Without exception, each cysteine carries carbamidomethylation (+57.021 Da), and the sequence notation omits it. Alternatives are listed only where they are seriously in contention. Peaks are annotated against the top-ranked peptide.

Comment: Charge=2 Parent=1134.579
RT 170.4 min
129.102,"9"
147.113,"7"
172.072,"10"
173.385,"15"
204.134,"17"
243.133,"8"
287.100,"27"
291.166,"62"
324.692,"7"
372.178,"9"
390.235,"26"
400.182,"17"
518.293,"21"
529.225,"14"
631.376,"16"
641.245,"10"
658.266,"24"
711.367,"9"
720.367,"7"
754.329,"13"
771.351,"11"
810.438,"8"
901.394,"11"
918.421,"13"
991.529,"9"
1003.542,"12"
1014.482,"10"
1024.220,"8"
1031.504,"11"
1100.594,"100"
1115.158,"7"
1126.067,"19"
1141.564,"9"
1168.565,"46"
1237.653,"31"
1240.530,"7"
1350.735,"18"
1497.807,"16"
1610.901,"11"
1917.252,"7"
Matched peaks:
| m/z | ion |
|---|---|
| 147.113 | y1 +K |
| 204.134 | y2 +G |
| 291.166 | y3 +S |
| 390.235 | y4 +V |
| 518.293 | y5 +Q |
| 631.376 | y6 +I |
| 1003.542 | y10 |
| 1100.594 | y11 +P |
| 1237.653 | y12 +H |
| 1350.735 | y13 +L |
| 1497.807 | y14 +F |
| 1610.901 | y15 +I |
| 991.529 | y18²⁺ +LEE |
| 172.072 | b2 +NG |
| 287.100 | b3 +D |
| 400.182 | b4 +L |
| 529.225 | b5 +E |
| 658.266 | b6 +E |
| 771.351 | b7 +I |
| 918.421 | b8 +F |
| 1031.504 | b9 +L |
| 1168.565 | b10 +H |
| 129.102 | y1-H2O |
| 641.245 | b6-NH3 |
| 754.329 | b7-NH3 |
| 901.394 | b8-NH3 |
| 1014.482 | b9-NH3 |
| 1126.067 | precursor-NH3²⁺ |
| 243.133 | LE internal |
| 372.178 | LEE internal |
Proposed peptides:
1. NGDLEEIFLHPGESVIQVSGK (0.99)
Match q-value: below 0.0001; Measured neutral mass: 2267.143 Da

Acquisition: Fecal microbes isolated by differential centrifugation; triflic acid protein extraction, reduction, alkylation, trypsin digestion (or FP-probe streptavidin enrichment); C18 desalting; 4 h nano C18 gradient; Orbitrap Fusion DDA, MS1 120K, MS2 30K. Proteins were subjected to digestion with trypsin. Data were collected with HCD fragmentation on Orbitrap Fusion.